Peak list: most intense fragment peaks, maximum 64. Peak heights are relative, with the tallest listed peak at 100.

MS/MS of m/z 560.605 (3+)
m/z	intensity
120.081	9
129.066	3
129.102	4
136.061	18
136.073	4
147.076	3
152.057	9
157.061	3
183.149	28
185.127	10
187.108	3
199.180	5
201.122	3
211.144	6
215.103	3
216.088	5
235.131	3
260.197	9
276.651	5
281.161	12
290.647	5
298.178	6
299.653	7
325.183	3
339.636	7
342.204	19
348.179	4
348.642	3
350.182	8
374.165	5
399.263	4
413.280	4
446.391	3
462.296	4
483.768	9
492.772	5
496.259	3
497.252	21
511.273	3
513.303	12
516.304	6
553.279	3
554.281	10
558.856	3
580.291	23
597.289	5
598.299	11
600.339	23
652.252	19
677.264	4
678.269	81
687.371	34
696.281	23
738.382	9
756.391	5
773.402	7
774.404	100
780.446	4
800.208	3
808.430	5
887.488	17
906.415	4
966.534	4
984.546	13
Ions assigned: 185.13: y1 | 399.26: y3 | 513.30: y4 | 600.34: y5 | 687.37: y6 | 774.40: y7 | 887.49: y8 | 984.55: y9 | 492.77: y9^2 | 281.16: b2 | 696.28: b5 | 348.64: b5^2 | 906.42: b7 | 756.39: y7-H2O | 966.53: y9-H2O | 483.77: y9-H2O^2 | 350.18: b3-H3PO4 | 497.25: b4-H3PO4 | 598.30: b5-H3PO4 | 678.27: b5-H2O | 299.65: b5-H3PO4^2 | 339.64: b5-H2O^2 | 348.18: b6-H3PO4^2 | 808.43: b7-H3PO4 | 183.15: int. PL-CO | 201.12: int. LS | 211.14: int. PL | 298.18: int. PLS | 120.08: imm. F
Putative peptide: R[Label:13C(6)15N(4)]NS[Phospho]FTPLSSSNTIR[Label:13C(6)15N(4)]
Conf.: almost certain
PTMs: a heavy SILAC label on R1, phosphorylation on S3 and a heavy SILAC label on R14
Theoretical neutral mass: 1678.7943 Da
Intensity explained: 68%
Protein match: 6-phosphofructo-2-kinase/fructose-2,6-bisphosphatase 2 (PFKFB2, O60825)
Neutral mass: 1678.793 Da

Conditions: The specimen is from Homo sapiens. The data come from Orbitrap Fusion.